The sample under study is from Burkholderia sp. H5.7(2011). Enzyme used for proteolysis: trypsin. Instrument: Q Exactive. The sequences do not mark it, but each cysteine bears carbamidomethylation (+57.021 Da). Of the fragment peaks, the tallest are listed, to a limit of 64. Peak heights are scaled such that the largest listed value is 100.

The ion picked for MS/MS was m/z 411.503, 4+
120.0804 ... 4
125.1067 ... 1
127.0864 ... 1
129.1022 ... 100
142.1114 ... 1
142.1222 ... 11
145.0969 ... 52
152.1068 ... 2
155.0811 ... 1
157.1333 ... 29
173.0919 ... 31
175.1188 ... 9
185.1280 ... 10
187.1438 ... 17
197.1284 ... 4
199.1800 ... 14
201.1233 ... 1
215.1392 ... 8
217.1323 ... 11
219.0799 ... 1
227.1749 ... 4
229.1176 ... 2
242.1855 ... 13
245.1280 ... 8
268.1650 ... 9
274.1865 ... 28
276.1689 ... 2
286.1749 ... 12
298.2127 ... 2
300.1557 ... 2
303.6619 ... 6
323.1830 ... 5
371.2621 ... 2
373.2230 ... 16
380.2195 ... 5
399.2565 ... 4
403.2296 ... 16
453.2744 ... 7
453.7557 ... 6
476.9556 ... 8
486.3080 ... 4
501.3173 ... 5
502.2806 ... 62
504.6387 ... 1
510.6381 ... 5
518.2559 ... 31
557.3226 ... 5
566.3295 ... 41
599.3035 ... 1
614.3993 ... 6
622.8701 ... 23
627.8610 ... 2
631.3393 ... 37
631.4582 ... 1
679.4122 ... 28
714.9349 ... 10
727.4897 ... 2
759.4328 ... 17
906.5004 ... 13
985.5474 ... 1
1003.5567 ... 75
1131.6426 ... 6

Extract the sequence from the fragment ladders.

The precursor at m/z 411.503 with charge 4+ has a neutral mass of 1641.983 Da.

y series from the C-terminal end, starting value H2O + H+ (19.018):
y1 175.1188: +156.1010 = R
y2 274.1865: +99.0677 = V
y3 403.2296: +129.0431 = E
y4 518.2559: +115.0263 = D
y5 631.3393: +113.0834 = L/I
y6 759.4328: +128.0935 = K
y7 906.5004: +147.0676 = F
y8 1003.5567: +97.0563 = P
y9 1131.6426: +128.0859 = K
Delta mass, final y ion to intact peptide (MH+): 511.35 = an unassigned stretch

b ladder, starting at 1.007 for a proton, read from the N-terminus:
b2 215.1392: +214.1319 = a gap that could be L/I + T
b3 286.1749: +71.0357 = A
b4 399.2565: +113.0816 = L/I

The complement of y 1131.6426 lies 113.10 from b 399.2565: L/I

Result: <gap 214.1319>ALLKPFKLDEVR, incomplete where a mass is shown. Mass does not tell L from I, so L stands for either.

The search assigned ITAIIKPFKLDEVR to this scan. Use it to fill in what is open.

214.1319 = IT (calculated 214.132)
Peptide mass: 1641.982 Da (calculated).

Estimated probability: 0.99
Ions assigned:
y1	175.1188
y2	274.1865
y3	403.2296
y4	518.2559
y5	631.3393
y6	759.4328
y6 2+	380.2195
y7	906.5004
y7 2+	453.7557
y8	1003.5567
y8 2+	502.2806
y9	1131.6426
y9 2+	566.3295
y10 2+	622.8701
y11 2+	679.4122
y11 3+	453.2744
y12 2+	714.9349
y12 3+	476.9556
y13 3+	510.6381
b2	215.1392
b3	286.1749
b4	399.2565
y8-H2O	985.5474
y9-H2O 2+	557.3226
b2-H2O	197.1284
b3-H2O	268.1650
a2	187.1438
a4	371.2621
internal TA-CO	145.0969
internal TA-H2O	155.0811
internal AI-CO	157.1333
internal TA	173.0919
internal AI	185.1280
internal II-CO	199.1800
internal LD-CO	201.1233
internal PF-CO	217.1323
internal II	227.1749
internal LD	229.1176
internal IK	242.1855
internal PF	245.1280
internal FK	276.1689
internal AII	298.2127
internal KPF	373.2230
internal IKPF	486.3080
internal KPFK	501.3173
imm(F)	120.0804